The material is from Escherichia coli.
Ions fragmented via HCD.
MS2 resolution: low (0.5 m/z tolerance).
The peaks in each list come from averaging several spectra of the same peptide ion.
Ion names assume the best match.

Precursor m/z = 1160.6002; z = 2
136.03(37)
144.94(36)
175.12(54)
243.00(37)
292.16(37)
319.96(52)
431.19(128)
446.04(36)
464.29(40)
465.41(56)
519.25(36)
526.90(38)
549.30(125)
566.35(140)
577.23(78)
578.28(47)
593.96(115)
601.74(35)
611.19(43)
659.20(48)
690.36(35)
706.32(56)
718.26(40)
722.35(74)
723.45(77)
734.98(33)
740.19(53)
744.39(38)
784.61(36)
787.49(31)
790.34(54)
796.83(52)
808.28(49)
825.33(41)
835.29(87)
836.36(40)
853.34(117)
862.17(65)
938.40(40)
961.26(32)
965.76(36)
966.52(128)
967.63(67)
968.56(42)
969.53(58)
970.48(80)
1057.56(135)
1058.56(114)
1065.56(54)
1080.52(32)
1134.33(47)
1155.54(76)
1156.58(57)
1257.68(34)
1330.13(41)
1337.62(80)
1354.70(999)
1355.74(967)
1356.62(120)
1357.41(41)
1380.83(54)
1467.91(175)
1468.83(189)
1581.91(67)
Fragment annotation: 175.12 -> y1, 431.19 -> y3, 970.48 -> y9, 1057.56 -> y10, 1257.68 -> y12, 1354.70 -> y13, 1467.91 -> y14, 740.19 -> b6, 853.34 -> b7, 966.52 -> b8, 1337.62 -> y13-NH3, 722.35 -> b6-H2O, 835.29 -> b7-H2O, 825.33 -> a7, 938.40 -> a8, 136.03 -> imm Y, 967.63 -> b8 isotope, 1058.56 -> y10 isotope, 1355.74 -> y13 isotope, 1468.83 -> y14 isotope
Ranking:
1) EFN(deam)GYQIIPTVSGGLAQIQQR 0.90
Mods: deamidation on N3; Elemental formula: C103H162N28O33; Calculated mass: 2319.1859 Da; Matched intensity: 60%